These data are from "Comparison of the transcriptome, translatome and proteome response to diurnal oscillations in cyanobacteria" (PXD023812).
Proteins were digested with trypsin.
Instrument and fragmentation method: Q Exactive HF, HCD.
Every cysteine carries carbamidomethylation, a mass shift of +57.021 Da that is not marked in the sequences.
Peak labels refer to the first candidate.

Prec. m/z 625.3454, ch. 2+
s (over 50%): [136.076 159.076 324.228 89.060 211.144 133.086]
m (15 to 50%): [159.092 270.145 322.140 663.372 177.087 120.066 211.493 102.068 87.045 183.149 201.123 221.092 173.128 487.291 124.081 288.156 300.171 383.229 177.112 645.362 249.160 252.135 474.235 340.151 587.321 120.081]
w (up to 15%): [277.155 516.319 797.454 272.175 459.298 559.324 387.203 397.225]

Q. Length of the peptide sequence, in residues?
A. Residues: 11.

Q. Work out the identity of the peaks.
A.
y(1) +T: 120.066
y(2) +G: 177.087
y(3) +Y: 340.151
y(6) +PLL: 663.372
b(2) +LS: 201.123
b(3) +S: 288.156
b(5) +LW: 587.321
b(7) +PL: 797.454
y(2)-H2O: 159.076
y(3)-H2O: 322.140
y(6)-H2O: 645.362
b(3)-H2O: 270.145
b(4)-H2O: 383.229
a(2): 173.128
a(5): 559.324
int(PL-CO): 183.149
int(PL): 211.144
int(YG): 221.092
int(LY-CO): 249.160
int(LW-CO): 272.175
int(LY): 277.155
int(LW): 300.171
int(PLL): 324.228
int(SLW): 387.203
int(LWP): 397.225
int(SSLW): 474.235
int(PLLY): 487.291
imm Y: 136.076
imm W: 159.092

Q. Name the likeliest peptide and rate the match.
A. {"LSSLWPLLYGT": "high, 99%"}

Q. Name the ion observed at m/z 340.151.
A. mz=340.151; ion=y(3); description=the last 3 residues (YGT), charge 1+

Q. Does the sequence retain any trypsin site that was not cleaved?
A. No, none.

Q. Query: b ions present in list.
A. b2, b3, b5 and b7.